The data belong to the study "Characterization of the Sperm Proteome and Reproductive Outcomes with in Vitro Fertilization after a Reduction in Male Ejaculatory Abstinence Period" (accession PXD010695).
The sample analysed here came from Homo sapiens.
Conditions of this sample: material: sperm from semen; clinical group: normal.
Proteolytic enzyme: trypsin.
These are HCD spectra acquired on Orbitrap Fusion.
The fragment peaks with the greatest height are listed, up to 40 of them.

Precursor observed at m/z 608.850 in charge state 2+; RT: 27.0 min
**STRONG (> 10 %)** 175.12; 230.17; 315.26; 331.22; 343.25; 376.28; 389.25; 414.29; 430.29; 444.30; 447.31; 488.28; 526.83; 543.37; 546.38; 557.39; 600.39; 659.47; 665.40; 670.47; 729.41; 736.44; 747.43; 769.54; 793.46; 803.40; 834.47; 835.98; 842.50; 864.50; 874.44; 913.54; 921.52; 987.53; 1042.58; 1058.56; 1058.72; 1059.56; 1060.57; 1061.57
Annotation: y1 +R 175.12 | y4 +IAE 488.28 | y6 +WE 803.40 | y7 +A 874.44 | b1 +[TMT6plex]-I 343.25 | b2 +A 414.29 | b4 +WE 729.41 | b5 +I 842.50 | b6 +A 913.54 | b7 +E 1042.58 | a1 315.26 | intact tag 230.17
Candidate: [TMT6plex]-IAWEIAER (99%)
Molecular formula: C53[13C]4H90N13[15N]O15; Theoretical neutral mass: 1215.6815 Da; Explained intensity: 34%; Cleavages seen: 6 of 7; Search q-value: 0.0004; Protein match: Dynein axonemal heavy chain 10 (DNAH10, Q8IVF4); Location: 394-401; Organism: Homo sapiens; Observed mass: 1215.685 Da
Probable second peptide in the scan: [TMT6plex]-SIIGM[Oxidation]GTGAGAYILTR, charge 3, m/z 609.34; its peaks: y3 389.25 | b2 430.29 | b3 543.37 | b4 600.39 | y5 665.40 | y6 736.44 | b5 747.43 | y7 793.46 | y8 864.50 | y9 921.52